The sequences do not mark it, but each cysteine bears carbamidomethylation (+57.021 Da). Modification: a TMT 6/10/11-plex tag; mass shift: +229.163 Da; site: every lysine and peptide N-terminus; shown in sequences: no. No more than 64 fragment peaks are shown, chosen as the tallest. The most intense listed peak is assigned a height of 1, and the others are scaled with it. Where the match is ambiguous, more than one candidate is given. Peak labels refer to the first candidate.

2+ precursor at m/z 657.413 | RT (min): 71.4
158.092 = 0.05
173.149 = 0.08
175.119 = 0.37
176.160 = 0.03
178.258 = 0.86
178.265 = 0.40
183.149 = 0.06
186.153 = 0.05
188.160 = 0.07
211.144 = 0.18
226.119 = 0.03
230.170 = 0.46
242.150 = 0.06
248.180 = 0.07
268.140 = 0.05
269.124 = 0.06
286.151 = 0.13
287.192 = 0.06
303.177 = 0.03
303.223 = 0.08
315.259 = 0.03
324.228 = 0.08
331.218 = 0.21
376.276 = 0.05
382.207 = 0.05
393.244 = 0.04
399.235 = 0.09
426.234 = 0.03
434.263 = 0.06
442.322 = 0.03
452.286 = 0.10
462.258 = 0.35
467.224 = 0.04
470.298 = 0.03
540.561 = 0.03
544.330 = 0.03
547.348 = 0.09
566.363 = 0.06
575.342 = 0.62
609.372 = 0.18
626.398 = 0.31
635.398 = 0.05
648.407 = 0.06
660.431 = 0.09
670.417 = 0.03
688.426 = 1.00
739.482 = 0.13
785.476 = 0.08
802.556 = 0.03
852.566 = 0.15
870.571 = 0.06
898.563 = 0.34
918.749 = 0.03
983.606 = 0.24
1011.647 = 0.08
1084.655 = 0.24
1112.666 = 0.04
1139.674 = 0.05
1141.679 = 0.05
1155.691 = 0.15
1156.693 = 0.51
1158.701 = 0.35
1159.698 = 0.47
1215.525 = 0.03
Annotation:
  175.119 y1
  303.177 y2
  626.398 y5
  739.482 y6
  852.566 y7
  983.606 y8
  331.218 b1
  462.258 b2
  575.342 b3
  688.426 b4
  785.476 b5
  898.563 b6
  1011.647 b7
  158.092 y1-NH3
  286.151 y2-NH3
  399.235 y3-NH3
  609.372 y5-NH3
  670.417 b4-H2O
  303.223 a1
  434.263 a2
  547.348 a3
  660.431 a4
  870.571 a6
  648.407 precursor-H2O++
  183.149 LP-CO internal
  211.144 LP internal
  242.150 LQ internal
  324.228 LLP internal
  452.286 PLLQ internal
  230.170 whole tag
Peptide: TMLLPLLQR
Confidence: very high, 99%
Calculated mass: 1312.8104 Da
Explained intensity: 58%
Backbone bonds with an ion: 8 of 8
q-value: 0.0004
Residues whose order the peaks leave open: none

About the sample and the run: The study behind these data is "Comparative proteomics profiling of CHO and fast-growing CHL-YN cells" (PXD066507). organism=Cricetulus griseus. Sample conditions: tmt channels: CHO-K1-IgG cells, CHL-YN-IgG cells, lung tissue (triplicates); fraction: 23. Protein cleavage by trypsin. Instrument: Orbitrap Fusion Lumos (fragmentation by HCD).